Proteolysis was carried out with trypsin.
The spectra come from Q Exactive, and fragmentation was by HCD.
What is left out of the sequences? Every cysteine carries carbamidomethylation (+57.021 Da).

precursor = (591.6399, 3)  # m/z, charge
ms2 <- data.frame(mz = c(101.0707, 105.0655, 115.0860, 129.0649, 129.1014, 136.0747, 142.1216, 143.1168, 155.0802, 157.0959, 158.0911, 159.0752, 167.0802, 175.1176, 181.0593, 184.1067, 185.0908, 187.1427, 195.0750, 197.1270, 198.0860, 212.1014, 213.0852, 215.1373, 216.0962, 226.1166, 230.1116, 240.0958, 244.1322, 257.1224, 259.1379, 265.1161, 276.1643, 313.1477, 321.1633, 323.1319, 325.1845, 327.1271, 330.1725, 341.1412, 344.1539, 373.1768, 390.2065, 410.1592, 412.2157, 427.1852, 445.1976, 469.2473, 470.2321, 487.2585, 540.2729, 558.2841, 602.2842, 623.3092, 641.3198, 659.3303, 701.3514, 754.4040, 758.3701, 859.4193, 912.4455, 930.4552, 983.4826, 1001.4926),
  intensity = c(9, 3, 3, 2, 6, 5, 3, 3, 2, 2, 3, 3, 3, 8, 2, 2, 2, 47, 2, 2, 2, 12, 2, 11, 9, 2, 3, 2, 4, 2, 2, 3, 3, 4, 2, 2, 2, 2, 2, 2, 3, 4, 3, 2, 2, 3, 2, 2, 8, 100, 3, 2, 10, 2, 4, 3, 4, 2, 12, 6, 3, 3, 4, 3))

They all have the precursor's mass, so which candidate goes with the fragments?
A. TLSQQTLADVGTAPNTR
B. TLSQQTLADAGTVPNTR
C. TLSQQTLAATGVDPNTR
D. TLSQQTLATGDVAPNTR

TLSQQTLAATGVDPNTR, option C.

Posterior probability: 99%
Explained peaks: 175.1176 y1; 276.1643 y2; 390.2065 y3; 487.2585 y4; 244.1322 y4++; 602.2842 y5; 701.3514 y6; 758.3701 y7; 859.4193 y8; 930.4552 y9; 1001.4926 y10; 215.1373 b2; 558.2841 b5; 659.3303 b6; 158.0911 y1-NH3; 259.1379 y2-NH3; 373.1768 y3-NH3; 469.2473 y4-H2O; 470.2321 y4-NH3; 912.4455 y9-H2O; 983.4826 y10-H2O; 197.1270 b2-H2O; 412.2157 b4-H2O; 540.2729 b5-H2O; 641.3198 b6-H2O; 754.4040 b7-H2O; 187.1427 a2; 129.1014 internal GV-CO; 157.0959 internal GV; 159.0752 internal TG; 184.1067 internal PN-CO; 185.0908 internal DP-CO; 198.0860 internal SQ-H2O; 212.1014 internal PN; 213.0852 internal DP; 216.0962 internal SQ; 230.1116 internal QT; 257.1224 internal QQ; 313.1477 internal PNT; 327.1271 internal DPN; 344.1539 internal SQQ; 445.1976 internal SQQT; 101.0707 imm. Q